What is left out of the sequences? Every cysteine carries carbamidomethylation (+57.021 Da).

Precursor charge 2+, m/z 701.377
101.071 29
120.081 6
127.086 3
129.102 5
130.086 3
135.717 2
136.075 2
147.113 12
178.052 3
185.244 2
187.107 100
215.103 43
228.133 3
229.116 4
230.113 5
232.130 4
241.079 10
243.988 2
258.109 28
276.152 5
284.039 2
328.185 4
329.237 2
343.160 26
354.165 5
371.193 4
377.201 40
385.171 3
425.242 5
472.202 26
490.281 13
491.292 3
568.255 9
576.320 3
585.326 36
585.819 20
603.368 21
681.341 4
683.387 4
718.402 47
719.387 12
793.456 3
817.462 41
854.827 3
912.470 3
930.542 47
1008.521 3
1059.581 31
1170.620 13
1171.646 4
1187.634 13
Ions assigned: 147.113 y1, 276.152 y2, 377.201 y3, 490.281 y4, 603.368 y5, 718.402 y6, 817.462 y7, 930.542 y8, 1059.581 y9, 1187.634 y10, 215.103 b2, 343.160 b3, 472.202 b4, 912.470 b8, 129.102 y1-H2O, 130.086 y1-NH3, 1170.620 y10-NH3, 585.326 y10-H2O^2, 585.819 y10-NH3^2, 568.255 b5-NH3, 1008.521 b9-NH3, 187.107 a2, 228.133 int. VQ, 229.116 int. DL, 230.113 int. QE-CO, 258.109 int. QE, 328.185 int. LVD, 371.193 int. QEL, 101.071 imm. Q
Peptide matches:
1) DVQELVDLLTEK - high
Organism: Bacillus subtilis

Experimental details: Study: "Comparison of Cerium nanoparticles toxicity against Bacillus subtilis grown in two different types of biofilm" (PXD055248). Sample: Bacillus subtilis. Experimental condition: strain: NCIB3610. Peptides were produced with trypsin as the protease. Acquired on Q Exactive.